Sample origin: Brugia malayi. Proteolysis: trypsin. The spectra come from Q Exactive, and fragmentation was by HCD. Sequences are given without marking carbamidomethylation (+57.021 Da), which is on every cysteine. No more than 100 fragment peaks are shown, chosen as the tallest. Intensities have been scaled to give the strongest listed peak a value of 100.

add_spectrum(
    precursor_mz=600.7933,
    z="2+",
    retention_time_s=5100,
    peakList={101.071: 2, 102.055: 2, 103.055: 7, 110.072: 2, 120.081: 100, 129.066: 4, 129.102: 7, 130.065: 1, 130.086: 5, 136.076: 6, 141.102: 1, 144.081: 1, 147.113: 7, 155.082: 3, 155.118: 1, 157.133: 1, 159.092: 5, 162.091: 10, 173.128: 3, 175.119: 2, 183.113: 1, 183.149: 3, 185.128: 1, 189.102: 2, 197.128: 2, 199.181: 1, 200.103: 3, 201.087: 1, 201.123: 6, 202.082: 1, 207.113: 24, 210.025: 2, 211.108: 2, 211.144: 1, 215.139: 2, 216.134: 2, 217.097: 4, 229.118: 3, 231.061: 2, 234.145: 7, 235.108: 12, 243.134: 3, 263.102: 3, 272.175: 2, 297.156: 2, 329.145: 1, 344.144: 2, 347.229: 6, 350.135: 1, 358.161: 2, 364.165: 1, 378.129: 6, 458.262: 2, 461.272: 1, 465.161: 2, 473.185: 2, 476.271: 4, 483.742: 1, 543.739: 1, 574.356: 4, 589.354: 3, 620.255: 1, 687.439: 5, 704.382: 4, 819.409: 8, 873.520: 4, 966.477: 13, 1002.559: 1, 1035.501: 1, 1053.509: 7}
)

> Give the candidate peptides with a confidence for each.
  FSFDDIELSK, probability 99%

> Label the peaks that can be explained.
y1 at 147.113 | y2 at 234.145 | y3 at 347.229 | y4 at 476.271 | y5 at 589.354 | y6 at 704.382 | y7 at 819.409 | y8 at 966.477 | y8²⁺ at 483.742 | y9 at 1053.509 | b2 at 235.108 | y1-H2O at 129.102 | y1-NH3 at 130.086 | y2-H2O at 216.134 | y4-H2O at 458.262 | y9-H2O at 1035.501 | b2-H2O at 217.097 | b3-H2O at 364.165 | a2 at 207.113 | internal LS-CO at 173.128 | internal LS-H2O at 183.113 | internal LS at 201.123 | internal IE-CO at 215.139 | internal DI at 229.118 | internal DD at 231.061 | internal IE at 243.134 | internal FD at 263.102 | internal DDI at 344.144 | internal SFD at 350.135 | internal DIE at 358.161 | internal FDD at 378.129 | internal SFDD at 465.161 | internal DDIE at 473.185 | Imm-E at 102.055 | Imm-F at 120.081
Probable co-eluting peptide: AGAEWILNSIK/2 at m/z 601.33, with b2 at 129.066 | b3 at 200.103 | b4 at 329.145 | y4 at 461.272 | y5 at 574.356 | y6 at 687.439 | y7 at 873.520 | y8 at 1002.559